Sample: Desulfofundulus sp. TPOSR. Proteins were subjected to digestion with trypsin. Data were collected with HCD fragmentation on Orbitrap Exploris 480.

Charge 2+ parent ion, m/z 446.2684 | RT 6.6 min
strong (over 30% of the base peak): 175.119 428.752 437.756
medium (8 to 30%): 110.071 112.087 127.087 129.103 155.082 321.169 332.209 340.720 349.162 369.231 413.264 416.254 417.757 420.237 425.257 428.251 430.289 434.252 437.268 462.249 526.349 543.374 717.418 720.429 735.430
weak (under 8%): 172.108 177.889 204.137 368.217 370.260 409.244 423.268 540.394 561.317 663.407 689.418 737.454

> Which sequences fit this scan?
GPGHIVRR (firm)

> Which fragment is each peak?
437.756 precursor-NH3^2+; 175.119 y1; 717.418 b7; 340.720 y5^2+; 127.087 a2; 110.071 immonium H; 417.757 y7^2+; 720.429 y6-NH3; 526.349 y4-NH3; 369.231 y6^2+; 332.209 y5-NH3^2+; 543.374 y4; 349.162 b4; 462.249 b5; 430.289 y3; 155.082 b2; 413.264 y3-NH3; 112.087 immonium R-NH3; 321.169 a4; 434.252 a5; 409.244 y7-NH3^2+; 561.317 b6; 737.454 y6; 663.407 y5-NH3; 689.418 a7

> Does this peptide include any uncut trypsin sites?
The count is 1, after R7.